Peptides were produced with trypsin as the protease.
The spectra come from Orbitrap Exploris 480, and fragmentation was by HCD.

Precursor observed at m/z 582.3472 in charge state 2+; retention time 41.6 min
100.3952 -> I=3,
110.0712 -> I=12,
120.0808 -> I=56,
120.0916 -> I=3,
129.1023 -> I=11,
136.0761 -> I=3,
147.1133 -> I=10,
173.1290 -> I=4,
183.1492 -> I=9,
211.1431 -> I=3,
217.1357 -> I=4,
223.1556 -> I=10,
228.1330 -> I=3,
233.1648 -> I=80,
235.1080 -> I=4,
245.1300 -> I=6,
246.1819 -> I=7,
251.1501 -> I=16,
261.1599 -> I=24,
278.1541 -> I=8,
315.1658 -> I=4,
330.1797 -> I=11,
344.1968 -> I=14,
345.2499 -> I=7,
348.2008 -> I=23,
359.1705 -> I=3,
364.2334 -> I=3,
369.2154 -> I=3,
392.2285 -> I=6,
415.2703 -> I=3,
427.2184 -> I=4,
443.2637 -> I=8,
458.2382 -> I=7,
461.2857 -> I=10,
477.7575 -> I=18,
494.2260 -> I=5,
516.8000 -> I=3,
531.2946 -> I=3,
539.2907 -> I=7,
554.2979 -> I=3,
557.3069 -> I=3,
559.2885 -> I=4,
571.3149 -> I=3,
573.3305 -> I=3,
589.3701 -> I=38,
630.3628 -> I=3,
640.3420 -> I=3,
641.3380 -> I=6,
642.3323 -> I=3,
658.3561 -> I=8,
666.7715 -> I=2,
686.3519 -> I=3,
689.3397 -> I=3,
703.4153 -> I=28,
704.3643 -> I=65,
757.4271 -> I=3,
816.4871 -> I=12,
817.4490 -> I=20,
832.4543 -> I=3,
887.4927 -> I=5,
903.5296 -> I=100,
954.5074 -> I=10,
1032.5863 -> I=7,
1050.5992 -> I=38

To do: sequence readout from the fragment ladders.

The neutral mass calculated from the precursor m/z 582.3472 and charge 2+ is 1162.680 Da.

y series, read from the C-terminus, starting from water plus a proton (19.018):
y1 147.1133: +128.0955 = K
y2 246.1819: +99.0686 = V
y3 345.2499: +99.0680 = V
y5 589.3701: +244.1202 = a gap that fits F + P, or L/I + M (order open)
y6 703.4153: +114.0452 = N
y8 903.5296: +200.1143 = a gap that fits L/I + S, or T + V (order open)
y9 1050.5992: +147.0696 = F
From the final y ion to the full peptide (MH+): 113.09 = L/I

These singly charged ions give only part of the sequence: LF(200.1143 Da)N(244.1202 Da)VVK. I and L are not distinguished.

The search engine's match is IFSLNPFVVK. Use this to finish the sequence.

Gap 200.1143 -> SL (200.116)
Gap 244.1202 -> PF (244.121)
The whole peptide comes to 1162.675 Da, against 1162.680 measured.

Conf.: 99%
Ions assigned: 147.1133 (y1); 246.1819 (y2); 345.2499 (y3); 589.3701 (y5); 703.4153 (y6); 903.5296 (y8); 1050.5992 (y9); 261.1599 (b2); 129.1023 (y1-H2O); 1032.5863 (y9-H2O); 516.8000 (y9-H2O++); 330.1797 (b3-H2O); 443.2637 (b4-H2O); 557.3069 (b5-H2O); 233.1648 (a2); 217.1357 (internal-PF-CO); 228.1330 (internal-LN); 235.1080 (internal-FS); 245.1300 (internal-PF); 315.1658 (internal-SLN); 344.1968 (internal-PFV); 359.1705 (internal-NPF); 458.2382 (internal-NPFV); 120.0808 (immonium F)